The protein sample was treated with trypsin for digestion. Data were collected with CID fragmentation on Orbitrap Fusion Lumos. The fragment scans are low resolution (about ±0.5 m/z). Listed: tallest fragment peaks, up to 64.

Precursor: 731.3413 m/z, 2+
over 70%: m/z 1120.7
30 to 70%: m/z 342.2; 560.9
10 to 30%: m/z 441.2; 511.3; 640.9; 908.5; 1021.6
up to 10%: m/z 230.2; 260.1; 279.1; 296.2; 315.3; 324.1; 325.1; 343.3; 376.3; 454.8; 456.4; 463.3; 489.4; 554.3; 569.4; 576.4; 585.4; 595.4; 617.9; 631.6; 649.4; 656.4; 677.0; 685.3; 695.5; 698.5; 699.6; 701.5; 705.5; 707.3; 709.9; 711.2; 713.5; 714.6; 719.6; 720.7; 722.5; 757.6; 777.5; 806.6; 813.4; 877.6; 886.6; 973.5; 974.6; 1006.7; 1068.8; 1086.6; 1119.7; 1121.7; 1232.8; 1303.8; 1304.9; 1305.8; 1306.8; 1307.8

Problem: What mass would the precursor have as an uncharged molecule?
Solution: Mass (neutral) 1460.668 Da, computed as (m/z − 1.00728) × 2.

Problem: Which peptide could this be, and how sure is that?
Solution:
1. [+229.1629]-STAC[+57.0215]QMLVC[+57.0215]Y (prob. 0.99)

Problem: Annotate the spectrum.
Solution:
ion	m/z
b8	1120.7
y2	342.2
b7	1021.6
b6	908.5
y3	441.2
precursor-H2O 2+	722.5
y2-H2O	324.1
y4	554.3
y7	973.5
b3	489.4
b8 13C	1121.7
b5	777.5
y5	685.3
y7 13C	974.6
y6	813.4
b4	649.4

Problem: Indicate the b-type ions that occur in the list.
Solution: b3, b4, b5, b6, b7 and b8.